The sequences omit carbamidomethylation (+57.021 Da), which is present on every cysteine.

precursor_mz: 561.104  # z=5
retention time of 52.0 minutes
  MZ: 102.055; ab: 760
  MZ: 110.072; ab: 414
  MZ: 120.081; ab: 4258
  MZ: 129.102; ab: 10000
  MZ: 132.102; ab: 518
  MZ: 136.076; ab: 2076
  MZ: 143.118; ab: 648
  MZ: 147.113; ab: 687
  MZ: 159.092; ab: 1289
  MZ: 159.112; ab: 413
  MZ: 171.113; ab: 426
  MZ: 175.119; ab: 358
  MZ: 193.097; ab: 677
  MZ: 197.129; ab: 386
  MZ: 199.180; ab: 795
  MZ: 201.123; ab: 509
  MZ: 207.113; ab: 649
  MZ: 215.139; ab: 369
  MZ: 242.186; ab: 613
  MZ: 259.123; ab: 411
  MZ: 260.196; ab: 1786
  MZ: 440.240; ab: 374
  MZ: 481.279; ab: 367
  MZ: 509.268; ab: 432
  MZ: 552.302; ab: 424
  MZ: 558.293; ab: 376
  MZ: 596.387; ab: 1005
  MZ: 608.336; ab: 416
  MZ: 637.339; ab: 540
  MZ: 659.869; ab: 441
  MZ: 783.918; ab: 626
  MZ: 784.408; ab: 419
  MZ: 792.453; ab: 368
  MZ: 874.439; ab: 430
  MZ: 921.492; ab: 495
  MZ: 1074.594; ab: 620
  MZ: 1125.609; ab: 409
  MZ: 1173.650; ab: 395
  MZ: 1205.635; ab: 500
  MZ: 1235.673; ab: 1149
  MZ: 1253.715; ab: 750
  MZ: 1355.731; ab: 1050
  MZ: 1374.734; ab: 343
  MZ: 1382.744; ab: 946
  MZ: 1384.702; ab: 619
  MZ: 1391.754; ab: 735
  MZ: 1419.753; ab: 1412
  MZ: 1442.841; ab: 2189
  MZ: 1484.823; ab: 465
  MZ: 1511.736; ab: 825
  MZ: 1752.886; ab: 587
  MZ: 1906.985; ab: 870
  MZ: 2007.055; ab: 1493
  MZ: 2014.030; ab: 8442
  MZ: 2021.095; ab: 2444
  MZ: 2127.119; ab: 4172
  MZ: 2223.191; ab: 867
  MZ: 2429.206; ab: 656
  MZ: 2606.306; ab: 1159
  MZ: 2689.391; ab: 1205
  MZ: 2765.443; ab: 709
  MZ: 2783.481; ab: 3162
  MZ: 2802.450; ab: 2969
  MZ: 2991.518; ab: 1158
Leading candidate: IKKIADEKYNDTFWKEFGTNIKL (prob. 90%)
Elemental formula: C131H201N31O37
Calculated mass: 2800.4800 Da
Cleavages seen: 10 of 22
Source protein: Endoplasmin (Hsp90b1, P08113)
Residues: 472-494
Stretches of unproven order: I1-K2, K3-D11, F17-N20
Interpreted peaks:
mz,ion
102.055,immonium E
120.081,immonium F
132.102,y1
136.076,immonium Y
159.092,immonium W
242.186,b2
260.196,y2
440.240,b11(3+)
783.918,b13(2+)
792.453,y7
921.492,y8
1235.673,y10
1382.744,y11
1391.754,a12
1419.753,b12
1752.886,b14
2429.206,b20

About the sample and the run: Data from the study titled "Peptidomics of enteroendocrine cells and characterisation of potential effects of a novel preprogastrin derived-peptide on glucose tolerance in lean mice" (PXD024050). The material is from Mus musculus. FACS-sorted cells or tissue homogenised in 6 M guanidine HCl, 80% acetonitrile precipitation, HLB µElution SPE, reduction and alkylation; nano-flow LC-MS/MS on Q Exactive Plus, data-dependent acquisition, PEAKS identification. No enzymatic digestion preceded the measurement of these peptides.